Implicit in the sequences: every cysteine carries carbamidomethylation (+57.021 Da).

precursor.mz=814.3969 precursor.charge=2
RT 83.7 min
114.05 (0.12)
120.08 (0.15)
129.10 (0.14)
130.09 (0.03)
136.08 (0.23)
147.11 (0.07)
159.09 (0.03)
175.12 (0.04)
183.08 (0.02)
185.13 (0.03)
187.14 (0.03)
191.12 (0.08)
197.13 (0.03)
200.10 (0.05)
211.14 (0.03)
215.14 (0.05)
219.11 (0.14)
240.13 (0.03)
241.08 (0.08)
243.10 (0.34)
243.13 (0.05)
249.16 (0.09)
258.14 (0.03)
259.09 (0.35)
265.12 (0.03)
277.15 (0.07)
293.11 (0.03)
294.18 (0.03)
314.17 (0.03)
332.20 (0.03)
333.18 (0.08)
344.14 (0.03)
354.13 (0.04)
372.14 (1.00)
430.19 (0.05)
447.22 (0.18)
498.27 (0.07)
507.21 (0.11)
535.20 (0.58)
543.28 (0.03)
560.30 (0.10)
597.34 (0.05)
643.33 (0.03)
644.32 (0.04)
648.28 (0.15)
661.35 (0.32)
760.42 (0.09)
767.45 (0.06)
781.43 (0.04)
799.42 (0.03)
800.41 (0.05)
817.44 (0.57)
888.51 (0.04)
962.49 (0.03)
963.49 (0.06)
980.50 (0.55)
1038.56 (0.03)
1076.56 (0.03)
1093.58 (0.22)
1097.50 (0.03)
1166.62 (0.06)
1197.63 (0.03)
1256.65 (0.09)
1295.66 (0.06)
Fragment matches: 114.05 [b1], 129.10 [y1-H2O], 130.09 [y1-NH3], 136.08 [imm(Y)], 147.11 [y1], 187.14 [internal TL-CO], 197.13 [internal TL-H2O], 215.14 [internal TL], 241.08 [internal EE-H2O], 243.10 [b2], 249.16 [internal YL-CO], 258.14 [y2-H2O], 259.09 [internal EE], 265.12 [internal EY-CO], 277.15 [internal YL], 293.11 [internal EY], 333.18 [y3], 344.14 [a3], 354.13 [b3-H2O], 372.14 [b3], 430.19 [y4-NH3], 447.22 [y4], 507.21 [a4], 535.20 [b4], 543.28 [y5-NH3], 560.30 [y5], 643.33 [y6-H2O], 644.32 [y6-NH3], 648.28 [b5], 661.35 [y6], 760.42 [y7], 799.42 [y8-H2O], 800.41 [y8-NH3], 817.44 [y8], 962.49 [y9-H2O], 980.50 [y9], 1076.56 [y10-NH3], 1093.58 [y10], 1256.65 [y11]
Peptide call: (ac)-AEEYLYGVTLNGEK
Posterior probability: 99%
Molecular formula: C73H110N16O26 | Precursor error: +0.9 ppm | Intensity explained: 83% | Cleavages seen: 12 of 13 | Neutral mass: 1626.779 Da

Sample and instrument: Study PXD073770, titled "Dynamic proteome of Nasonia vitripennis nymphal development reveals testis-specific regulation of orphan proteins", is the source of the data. Organism(s): Nasonia vitripennis. The proteins had been digested by trypsin. The experiment used Q Exactive HF as its mass spectrometer.